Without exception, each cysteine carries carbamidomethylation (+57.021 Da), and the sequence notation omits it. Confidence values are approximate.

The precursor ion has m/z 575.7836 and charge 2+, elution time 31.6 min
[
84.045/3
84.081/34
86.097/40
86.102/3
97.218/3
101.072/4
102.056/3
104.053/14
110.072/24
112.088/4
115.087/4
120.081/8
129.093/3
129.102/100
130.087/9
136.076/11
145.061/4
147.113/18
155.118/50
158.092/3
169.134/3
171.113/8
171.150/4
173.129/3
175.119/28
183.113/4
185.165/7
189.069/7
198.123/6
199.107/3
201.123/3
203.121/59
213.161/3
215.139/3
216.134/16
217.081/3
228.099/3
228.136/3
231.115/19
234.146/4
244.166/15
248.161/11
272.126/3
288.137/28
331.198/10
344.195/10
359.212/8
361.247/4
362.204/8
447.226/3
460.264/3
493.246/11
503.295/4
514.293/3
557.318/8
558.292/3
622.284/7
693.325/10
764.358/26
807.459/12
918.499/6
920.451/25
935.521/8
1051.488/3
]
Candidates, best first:
  VMGVAAEMQSK | 99%
Modified residues: none
Monoisotopic mass: 1149.5522 Da
Explained intensity: 55%
Backbone bonds with an ion: 10 of 10
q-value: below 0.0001
From protein: TIGR04552 family protein (MXAN_4858, Q1D2V7)
Residues whose order the peaks leave open: none
Explained peaks:
ion	m/z
imm(E-H2O)	84.045
imm(K-NH3)	84.081
imm(Q)	101.072
imm(E)	102.056
imm(M)	104.053
y1-H2O	129.102
y1-NH3	130.087
y1	147.113
a2	203.121
y2-H2O	216.134
int(GVA)	228.136
b2	231.115
y2	234.146
int(AAE)	272.126
b3	288.137
y3-H2O	344.195
y3	362.204
y4	493.246
y5	622.284
y6	693.325
y7	764.358
y9	920.451
y10	1051.488

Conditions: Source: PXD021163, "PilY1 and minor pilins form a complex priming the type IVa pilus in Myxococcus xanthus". The sample material stems from Myxococcus xanthus DK 1622. Sample conditions: strain: DK1622 derivative. Proteolysis was carried out with trypsin. Spectra from Q Exactive.